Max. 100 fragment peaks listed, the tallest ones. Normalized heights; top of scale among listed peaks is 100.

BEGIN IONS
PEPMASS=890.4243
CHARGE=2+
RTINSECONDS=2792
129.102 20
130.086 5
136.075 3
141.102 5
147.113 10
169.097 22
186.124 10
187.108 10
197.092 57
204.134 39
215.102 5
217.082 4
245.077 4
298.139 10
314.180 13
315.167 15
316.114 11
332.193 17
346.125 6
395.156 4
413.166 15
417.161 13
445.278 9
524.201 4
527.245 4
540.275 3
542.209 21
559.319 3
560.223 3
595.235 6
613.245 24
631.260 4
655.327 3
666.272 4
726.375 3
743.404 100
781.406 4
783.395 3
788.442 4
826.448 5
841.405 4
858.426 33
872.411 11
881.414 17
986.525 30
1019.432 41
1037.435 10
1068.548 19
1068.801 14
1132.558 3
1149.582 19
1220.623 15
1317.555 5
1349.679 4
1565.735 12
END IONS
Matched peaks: 147.113 [y1 +K]; 204.134 [y2 +G]; 332.193 [y3 +Q]; 445.278 [y4 +L]; 559.319 [y5 +N]; 743.404 [y7 +PS]; 858.426 [y8 +D]; 986.525 [y9 +K]; 1149.582 [y10 +Y]; 1220.623 [y11 +A]; 1349.679 [y12 +E]; 1565.735 [y14 +TD]; 215.102 [b2 +(ac)-TA]; 560.223 [b5 +TDE]; 631.260 [b6 +A]; 1037.435 [b9 +YKD]; 129.102 [y1-H2O]; 130.086 [y1-NH3]; 186.124 [y2-H2O]; 314.180 [y3-H2O]; 315.167 [y3-NH3]; 726.375 [y7-NH3]; 841.405 [y8-NH3]; 1132.558 [y10-NH3]; 197.092 [b2-H2O]; 298.139 [b3-H2O]; 413.166 [b4-H2O]; 542.209 [b5-H2O]; 613.245 [b6-H2O]; 1019.432 [b9-H2O]; 1317.555 [b12-H2O]; 187.108 [a2]; 881.414 [parent-H2O++]; 217.082 [internal-TD]; 245.077 [internal-DE]; 316.114 [internal-DEA]; 346.125 [internal-TDE]; 417.161 [internal-ATDE]; 540.275 [internal-PSNLQ]; 136.075 [imm(Y)]
ID: (ac)-TATDEAYKDPSNLQGK
Probability: 90%
Other possibilities: none found
Monoisotopic mass: 1778.8323 Da
Precursor error: +1.0 ppm
Matched intensity: 85%
Bond coverage: 12 of 15
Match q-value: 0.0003
Protein match: Spectrin alpha chain, non-erythrocytic 1 (Sptan1, P16546)
Protein's organism: Mus musculus
Measured neutral mass: 1778.834 Da
Order not fixed by the main ion series: T1-A2, T3-D4, P10-S11

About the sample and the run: The sample was taken from Mus musculus. Experimental condition: material: whole brain lysate immunoprecipitate; treatment: anti-Gαo IP, GTPγS; dose: 100 µM nucleotide; extract: gel plug in-gel tryptic digest. The digestion used trypsin. The peptides were measured on Q Exactive Plus.